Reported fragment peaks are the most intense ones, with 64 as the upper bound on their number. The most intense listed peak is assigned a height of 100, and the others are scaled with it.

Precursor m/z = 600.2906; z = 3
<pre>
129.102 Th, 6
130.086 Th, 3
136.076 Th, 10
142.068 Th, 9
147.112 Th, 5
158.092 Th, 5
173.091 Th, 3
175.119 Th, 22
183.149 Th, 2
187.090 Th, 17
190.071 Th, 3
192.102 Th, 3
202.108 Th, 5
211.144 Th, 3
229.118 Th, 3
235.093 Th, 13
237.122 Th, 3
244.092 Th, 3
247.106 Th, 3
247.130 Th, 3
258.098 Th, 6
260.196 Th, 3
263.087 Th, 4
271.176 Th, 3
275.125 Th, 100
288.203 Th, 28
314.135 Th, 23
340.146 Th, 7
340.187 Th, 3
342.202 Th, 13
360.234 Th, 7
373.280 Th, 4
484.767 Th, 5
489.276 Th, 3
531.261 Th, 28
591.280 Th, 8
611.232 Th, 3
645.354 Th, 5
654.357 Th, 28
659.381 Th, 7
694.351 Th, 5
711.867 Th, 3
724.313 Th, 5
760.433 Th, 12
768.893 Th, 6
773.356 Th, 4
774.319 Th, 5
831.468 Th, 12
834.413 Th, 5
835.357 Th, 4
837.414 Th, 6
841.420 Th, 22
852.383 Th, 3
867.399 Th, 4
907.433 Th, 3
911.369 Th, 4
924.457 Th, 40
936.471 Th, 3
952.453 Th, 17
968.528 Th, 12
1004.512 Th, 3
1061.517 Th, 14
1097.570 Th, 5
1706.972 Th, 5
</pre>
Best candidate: MMNDPLEHATGIEK[+57.0215]R, 0.90
Modifications: carbamidomethylation on K14 | Calculated monoisotopic mass: 1797.8502 Da | Intensity explained: 25% | Species: Drosophila melanogaster | Neutral mass: 1797.850 Da
Identified fragments: 654.357 -> y(11)++ | 175.119 -> y(1) | 235.093 -> a(2) | 760.433 -> y(6) | 831.468 -> y(7) | 968.528 -> y(8) | 360.234 -> y(2) | 659.381 -> y(5) | 768.893 -> y(13)++ | 1097.570 -> y(9) | 484.767 -> y(8)++ | 834.413 -> y(14)++ | 158.092 -> y(1)-NH3 | 645.354 -> y(11)-H2O++ | 263.087 -> b(2) | 340.187 -> int(PLE) | 489.276 -> y(3) | 711.867 -> y(12)++

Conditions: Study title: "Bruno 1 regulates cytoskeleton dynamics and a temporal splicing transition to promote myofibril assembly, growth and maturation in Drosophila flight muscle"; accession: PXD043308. The biological material was derived from Drosophila melanogaster. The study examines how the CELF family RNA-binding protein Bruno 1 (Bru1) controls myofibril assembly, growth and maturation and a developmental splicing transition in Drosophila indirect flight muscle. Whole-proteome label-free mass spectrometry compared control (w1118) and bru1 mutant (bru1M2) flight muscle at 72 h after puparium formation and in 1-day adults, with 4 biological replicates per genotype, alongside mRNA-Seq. Conditions of this sample: material: flight muscle. The peptides come from proteins digested with trypsin. Tandem mass spectra were obtained on Q Exactive HF by means of HCD fragmentation.